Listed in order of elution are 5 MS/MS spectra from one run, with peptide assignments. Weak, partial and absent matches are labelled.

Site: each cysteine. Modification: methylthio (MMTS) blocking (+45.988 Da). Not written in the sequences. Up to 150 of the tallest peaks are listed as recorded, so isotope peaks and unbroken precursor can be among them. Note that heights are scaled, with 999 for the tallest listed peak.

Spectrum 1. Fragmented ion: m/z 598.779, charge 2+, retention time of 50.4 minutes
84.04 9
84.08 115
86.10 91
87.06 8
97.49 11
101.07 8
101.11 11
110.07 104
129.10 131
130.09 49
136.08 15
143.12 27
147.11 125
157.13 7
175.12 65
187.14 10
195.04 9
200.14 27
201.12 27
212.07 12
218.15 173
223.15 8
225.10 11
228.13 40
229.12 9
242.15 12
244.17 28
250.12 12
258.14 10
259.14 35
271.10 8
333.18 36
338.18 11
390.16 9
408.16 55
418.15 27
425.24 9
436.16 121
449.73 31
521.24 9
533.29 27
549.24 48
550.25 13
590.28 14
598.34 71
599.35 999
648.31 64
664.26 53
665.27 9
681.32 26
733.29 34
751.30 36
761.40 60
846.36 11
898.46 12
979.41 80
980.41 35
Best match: N[-17.0265]NSHLDSIDAK [35%] or NN[-17.0265]SHLDSIDAK [35%]
Peak labels for the leading candidate:
y1	147.11
y2	218.15
y3	333.18
y5	533.29
y6	648.31
y7	761.40
y8	898.46
y8^2	449.73
b2	212.07
b4	436.16
b5	549.24
b6	664.26
b7	751.30
b9	979.41
y1-H2O	129.10
y1-NH3	130.09
y2-H2O	200.14
y2-NH3	201.12
y5-H2O^2	258.14
b2-NH3	195.04
b4-H2O	418.15
b7-H2O	733.29
b8-H2O	846.36
a3	271.10
a4	408.16
a5	521.24
SH internal	225.10
LD internal	229.12
SHL internal	338.18
immonium K-NH3	84.08
immonium L/I	86.10
immonium N	87.06
immonium K	101.11
immonium H	110.07
b5 isotope	550.25
b6 isotope	665.27
b9 isotope	980.41

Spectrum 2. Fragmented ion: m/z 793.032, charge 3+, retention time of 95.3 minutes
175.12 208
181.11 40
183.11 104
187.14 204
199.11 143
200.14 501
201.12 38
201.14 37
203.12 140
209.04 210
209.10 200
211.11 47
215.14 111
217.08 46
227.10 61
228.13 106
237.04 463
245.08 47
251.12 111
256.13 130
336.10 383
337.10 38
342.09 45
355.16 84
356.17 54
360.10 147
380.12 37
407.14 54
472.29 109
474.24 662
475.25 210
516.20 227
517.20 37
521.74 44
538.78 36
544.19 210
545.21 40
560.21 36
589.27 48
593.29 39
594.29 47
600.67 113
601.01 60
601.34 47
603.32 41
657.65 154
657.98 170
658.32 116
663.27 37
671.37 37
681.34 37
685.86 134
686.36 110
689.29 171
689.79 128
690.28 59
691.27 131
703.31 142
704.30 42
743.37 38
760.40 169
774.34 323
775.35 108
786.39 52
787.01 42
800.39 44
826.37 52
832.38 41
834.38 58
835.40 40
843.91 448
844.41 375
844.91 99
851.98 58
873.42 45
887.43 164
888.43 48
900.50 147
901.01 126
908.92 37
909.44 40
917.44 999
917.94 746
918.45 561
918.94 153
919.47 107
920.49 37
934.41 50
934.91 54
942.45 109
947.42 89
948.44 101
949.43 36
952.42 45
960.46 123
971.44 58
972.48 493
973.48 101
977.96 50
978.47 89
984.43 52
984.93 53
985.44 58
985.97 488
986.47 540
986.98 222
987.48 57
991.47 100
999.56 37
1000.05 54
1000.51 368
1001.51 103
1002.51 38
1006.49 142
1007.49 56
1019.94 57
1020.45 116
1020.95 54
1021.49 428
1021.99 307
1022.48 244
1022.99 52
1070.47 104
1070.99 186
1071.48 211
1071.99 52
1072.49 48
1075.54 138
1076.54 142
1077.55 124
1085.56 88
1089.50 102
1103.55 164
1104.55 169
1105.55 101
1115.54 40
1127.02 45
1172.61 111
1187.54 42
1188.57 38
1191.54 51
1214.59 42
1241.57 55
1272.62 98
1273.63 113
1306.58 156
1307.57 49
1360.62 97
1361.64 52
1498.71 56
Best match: SCVAHFSNDRVDIIANDQGNR [99%]
Formula: C96H153N33O34S2
Peptide ends: one end was not made by the enzyme
Peak labels:
y1	175.12
y4	474.24
y5	589.27
y6	703.31
y7	774.34
y8	887.43
y9	1000.51
y10	1115.54
y11	1214.59
y12^2	685.86
y13^2	743.37
y14^2	800.39
y15^2	843.91
y16^2	917.44
y17^2	985.97
y18^2	1021.49
b2	237.04
b3	336.10
b4	407.14
b5	544.19
b6	691.27
b12^2	689.29
b17^2	952.42
y15-NH3^2	835.40
y16-NH3^2	908.92
a2	209.04
a5	516.20
AH-CO internal	181.11
AH internal	209.10
AHF internal	356.17
y4 isotope	475.25
y12^2 isotope	686.36
b12^2 isotope	689.79
b12^2 2nd isotope	690.28
y6 isotope	704.30
y7 isotope	775.35
y15^2 isotope	844.41
y15^2 2nd isotope	844.91
y8 isotope	888.43
y16^2 isotope	917.94
y16^2 2nd isotope	918.45
y16^2 3rd isotope	918.94
y17^2 isotope	986.47
y17^2 2nd isotope	986.98
y17^2 3rd isotope	987.48
y9 isotope	1001.51
y9 2nd isotope	1002.51
y18^2 isotope	1021.99

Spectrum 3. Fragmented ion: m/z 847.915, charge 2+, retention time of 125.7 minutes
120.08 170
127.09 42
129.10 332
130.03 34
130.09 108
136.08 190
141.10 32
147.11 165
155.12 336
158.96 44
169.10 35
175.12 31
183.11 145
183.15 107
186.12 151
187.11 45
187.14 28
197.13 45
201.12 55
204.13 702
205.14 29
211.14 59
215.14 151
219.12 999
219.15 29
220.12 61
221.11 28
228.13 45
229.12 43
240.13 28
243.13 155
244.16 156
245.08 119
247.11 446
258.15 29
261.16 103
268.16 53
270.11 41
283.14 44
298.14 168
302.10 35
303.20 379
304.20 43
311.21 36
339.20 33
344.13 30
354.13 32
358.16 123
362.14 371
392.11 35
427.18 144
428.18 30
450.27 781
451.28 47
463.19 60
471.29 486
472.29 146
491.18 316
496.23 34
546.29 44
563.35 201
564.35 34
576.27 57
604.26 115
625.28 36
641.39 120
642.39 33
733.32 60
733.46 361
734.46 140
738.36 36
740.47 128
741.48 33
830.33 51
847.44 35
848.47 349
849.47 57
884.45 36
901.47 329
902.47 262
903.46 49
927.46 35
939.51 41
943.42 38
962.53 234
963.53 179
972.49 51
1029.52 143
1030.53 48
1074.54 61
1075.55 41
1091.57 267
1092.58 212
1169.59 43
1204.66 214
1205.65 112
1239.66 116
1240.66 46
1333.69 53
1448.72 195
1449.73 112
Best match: M[+15.9949]VDELENN[+0.9840]GLIFVGK [95%]
Formula: C74H119N17O26S
Peak labels:
y1	147.11
y2	204.13
y3	303.20
y4	450.27
y5	563.35
y7	733.46
y9	962.53
y10	1091.57
y10^2	546.29
y11	1204.66
y12	1333.69
y13	1448.72
b2	247.11
b3	362.14
b4	491.18
b5	604.26
y1-H2O	129.10
y1-NH3	130.09
y2-H2O	186.12
y2-NH3	187.11
y10-NH3	1074.54
b2-CH4SO	183.11
b3-CH4SO	298.14
b3-H2O	344.13
b4-CH4SO	427.18
b7-NH3	830.33
a2	219.12
a4	463.19
a5	576.27
EL-CO internal	215.14
EL internal	243.13
DE internal	245.08
DEL internal	358.16
immonium F	120.08
y2 isotope	205.14
a2 isotope	220.12
y3 isotope	304.20
b4-CH4SO isotope	428.18
y4 isotope	451.28
y5 isotope	564.35
y7 isotope	734.46
y9 isotope	963.53
y10-NH3 isotope	1075.55
y10 isotope	1092.58
y13 isotope	1449.73

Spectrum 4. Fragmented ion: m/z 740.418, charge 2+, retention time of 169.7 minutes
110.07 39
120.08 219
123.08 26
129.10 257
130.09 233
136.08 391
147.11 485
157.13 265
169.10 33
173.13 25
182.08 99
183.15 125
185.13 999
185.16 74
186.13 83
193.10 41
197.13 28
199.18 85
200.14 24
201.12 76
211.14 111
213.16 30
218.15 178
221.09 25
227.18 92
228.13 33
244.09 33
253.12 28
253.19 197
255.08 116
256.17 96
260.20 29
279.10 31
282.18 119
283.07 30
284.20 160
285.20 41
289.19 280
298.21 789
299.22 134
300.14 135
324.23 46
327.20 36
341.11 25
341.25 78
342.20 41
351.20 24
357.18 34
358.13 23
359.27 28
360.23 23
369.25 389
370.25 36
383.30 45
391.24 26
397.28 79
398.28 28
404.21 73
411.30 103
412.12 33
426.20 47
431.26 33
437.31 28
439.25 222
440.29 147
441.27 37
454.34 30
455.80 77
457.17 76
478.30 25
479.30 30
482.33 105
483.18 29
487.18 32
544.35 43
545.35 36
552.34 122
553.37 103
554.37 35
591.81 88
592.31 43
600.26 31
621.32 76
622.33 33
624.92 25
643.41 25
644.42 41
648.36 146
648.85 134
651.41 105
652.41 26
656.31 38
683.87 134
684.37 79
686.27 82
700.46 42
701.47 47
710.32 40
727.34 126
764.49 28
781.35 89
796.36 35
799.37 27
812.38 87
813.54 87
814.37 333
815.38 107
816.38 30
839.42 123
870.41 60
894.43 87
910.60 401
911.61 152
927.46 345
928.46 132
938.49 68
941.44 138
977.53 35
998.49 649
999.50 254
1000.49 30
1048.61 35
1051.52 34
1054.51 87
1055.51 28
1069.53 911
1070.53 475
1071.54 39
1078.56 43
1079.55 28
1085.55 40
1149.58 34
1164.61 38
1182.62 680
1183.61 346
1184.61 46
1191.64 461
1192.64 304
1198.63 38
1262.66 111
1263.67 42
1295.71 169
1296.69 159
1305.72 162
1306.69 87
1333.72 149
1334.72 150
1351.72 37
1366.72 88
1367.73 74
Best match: IAILAAISAMVDAAK with a sodium ion in place of a proton (+21.982 Da); the site is not settled [90%]
Peak labels:
y1	147.11
y2	218.15
y3	289.19
y4	426.20
y6	656.31
y7	727.34
y8	814.37
y9	927.46
y10	998.49
y11	1069.53
y12	1182.62
y12^2	591.81
y13	1295.71
y13^2	648.36
y14^2	683.87
b2	185.13
b3	298.21
b4	411.30
b5	482.33
b6	553.37
b12	1191.64
b14	1333.72
y1-H2O	129.10
y1-NH3	130.09
y2-H2O	200.14
y2-NH3	201.12
y7-NH3	710.32
y8-H2O	796.36
y11-H2O	1051.52
y12-H2O	1164.61
a2	157.13
a4	383.30
a5	454.34
a14	1305.72
IL-CO internal	199.18
IL internal	227.18
LAA internal	256.17
AILA internal	369.25
b2 isotope	186.13
b3 isotope	299.22
AILA internal isotope	370.25
b6 isotope	554.37
y12^2 isotope	592.31
y13^2 isotope	648.85
y14^2 isotope	684.37
y8 isotope	815.38
y8 2nd isotope	816.38
y9 isotope	928.46
y10 isotope	999.50
y10 2nd isotope	1000.49
y11 isotope	1070.53
y11 2nd isotope	1071.54
y12 isotope	1183.61
y12 2nd isotope	1184.61
b12 isotope	1192.64
b14 isotope	1334.72

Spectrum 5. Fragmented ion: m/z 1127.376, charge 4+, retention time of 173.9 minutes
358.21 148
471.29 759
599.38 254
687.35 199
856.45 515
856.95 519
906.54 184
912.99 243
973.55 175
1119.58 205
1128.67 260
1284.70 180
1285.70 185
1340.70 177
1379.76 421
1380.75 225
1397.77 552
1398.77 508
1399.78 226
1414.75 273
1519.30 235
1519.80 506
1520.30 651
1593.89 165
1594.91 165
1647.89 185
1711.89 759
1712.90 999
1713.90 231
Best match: ITTIEEIFLHSLPVKEFQIIDTLLPGLQDEVM[+15.9949]NIKPVQK as its M+1 isotope [90%]
Formula: C207H338N48O61S
Peak labels:
y4	471.29
y5	599.38
y8	973.55
y9^3	358.21
y15	1711.89
y15^2	856.45
y16^2	912.99
b6	687.35
b12	1397.77
b14	1593.89
y15-CH4SO	1647.89
b12-H2O	1379.76
b12-H2O isotope	1380.75
b12 isotope	1398.77
b12 2nd isotope	1399.78
y15 isotope	1712.90
y15 2nd isotope	1713.90

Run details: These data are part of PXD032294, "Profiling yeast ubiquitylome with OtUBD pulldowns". The specimen is from Saccharomyces cerevisiae. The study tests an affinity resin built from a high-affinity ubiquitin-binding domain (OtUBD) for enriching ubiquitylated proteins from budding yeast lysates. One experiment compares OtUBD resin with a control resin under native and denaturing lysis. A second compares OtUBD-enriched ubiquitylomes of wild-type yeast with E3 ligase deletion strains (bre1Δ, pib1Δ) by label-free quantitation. Enzymatic digestion was performed using trypsin. MS used: Q Exactive.